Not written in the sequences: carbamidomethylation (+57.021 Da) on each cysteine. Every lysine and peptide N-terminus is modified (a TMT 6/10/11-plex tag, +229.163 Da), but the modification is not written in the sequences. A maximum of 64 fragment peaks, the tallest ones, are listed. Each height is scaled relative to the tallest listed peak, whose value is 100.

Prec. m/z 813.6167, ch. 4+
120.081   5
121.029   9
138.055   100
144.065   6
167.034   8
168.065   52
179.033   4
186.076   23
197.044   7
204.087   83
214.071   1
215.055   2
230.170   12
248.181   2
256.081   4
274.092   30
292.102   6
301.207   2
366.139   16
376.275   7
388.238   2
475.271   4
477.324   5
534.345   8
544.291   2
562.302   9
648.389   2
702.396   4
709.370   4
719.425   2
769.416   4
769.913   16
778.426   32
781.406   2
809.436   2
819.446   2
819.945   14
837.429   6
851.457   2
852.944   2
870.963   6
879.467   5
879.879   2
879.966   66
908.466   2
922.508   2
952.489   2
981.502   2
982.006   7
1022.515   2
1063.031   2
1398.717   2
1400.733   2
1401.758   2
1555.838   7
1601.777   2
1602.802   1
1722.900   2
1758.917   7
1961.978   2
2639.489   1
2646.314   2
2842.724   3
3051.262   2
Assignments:
y1 +K: 376.275
y2 +T: 477.324
y3 +G: 534.345
y4 +N: 648.389
y5 +A: 719.425
b1 +A: 301.207
b2 +S: 388.238
b3 +S: 475.271
b4 +S: 562.302
b5 +F: 709.370
b6 +Q: 837.429
b7 +A: 908.466
b8 +N: 1022.515
y5-NH3: 702.396
b4-H2O: 544.291
a6: 809.436
ox HexNAc fragment: 138.055
ox HexNAc fragment: 144.065
ox HexNAc-2H2O: 168.065
ox HexNAc-H2O: 186.076
ox HexNAc: 204.087
ox HexHexNAc: 366.139
Y0++: 778.426
Y1++: 879.966
Y2++: 981.502
Y0: 1555.838
Y1: 1758.917
immonium F: 120.081
cleaved tag: 230.170
Proposed peptide: ASSSFQANGTK carrying about 1696 Da of N-glycan of unsettled composition, fairly high, 90%

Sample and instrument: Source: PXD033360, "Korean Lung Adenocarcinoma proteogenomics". Organism(s): Homo sapiens. Sample conditions: material: lung tissue; clinical group: never-smoker lung adenocarcinoma without EGFR or ALK alteration; extract: tryptic peptides, high-pH reversed-phase fraction, global proteome; fraction: 12. The digestion used trypsin. Run on Q Exactive, fragmented with HCD.